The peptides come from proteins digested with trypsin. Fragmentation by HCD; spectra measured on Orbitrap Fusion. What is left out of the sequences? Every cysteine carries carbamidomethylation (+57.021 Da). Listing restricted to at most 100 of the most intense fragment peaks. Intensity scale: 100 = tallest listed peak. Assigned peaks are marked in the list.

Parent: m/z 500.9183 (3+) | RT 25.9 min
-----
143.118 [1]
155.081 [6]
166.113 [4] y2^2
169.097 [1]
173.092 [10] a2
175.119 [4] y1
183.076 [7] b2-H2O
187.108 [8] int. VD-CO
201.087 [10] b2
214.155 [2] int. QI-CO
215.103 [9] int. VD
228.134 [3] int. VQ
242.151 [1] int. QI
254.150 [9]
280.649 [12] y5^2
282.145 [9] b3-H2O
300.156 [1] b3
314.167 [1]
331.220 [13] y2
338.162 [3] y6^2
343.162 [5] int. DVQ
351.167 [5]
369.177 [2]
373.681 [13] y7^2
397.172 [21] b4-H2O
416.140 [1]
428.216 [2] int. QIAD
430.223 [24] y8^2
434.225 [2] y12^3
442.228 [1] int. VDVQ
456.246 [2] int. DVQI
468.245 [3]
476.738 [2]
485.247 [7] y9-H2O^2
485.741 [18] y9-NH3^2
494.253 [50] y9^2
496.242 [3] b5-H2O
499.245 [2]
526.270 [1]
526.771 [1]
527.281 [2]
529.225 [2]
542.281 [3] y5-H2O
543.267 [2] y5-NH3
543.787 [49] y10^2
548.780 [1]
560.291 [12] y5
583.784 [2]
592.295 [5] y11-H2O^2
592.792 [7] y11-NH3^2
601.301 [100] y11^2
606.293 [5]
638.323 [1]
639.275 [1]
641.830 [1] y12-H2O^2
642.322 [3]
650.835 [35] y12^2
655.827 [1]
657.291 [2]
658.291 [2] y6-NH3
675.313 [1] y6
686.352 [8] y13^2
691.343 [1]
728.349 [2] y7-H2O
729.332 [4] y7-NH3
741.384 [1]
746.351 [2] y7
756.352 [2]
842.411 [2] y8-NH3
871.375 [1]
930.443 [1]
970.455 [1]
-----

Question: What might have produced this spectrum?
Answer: EAVDVQIADGGDRR 99%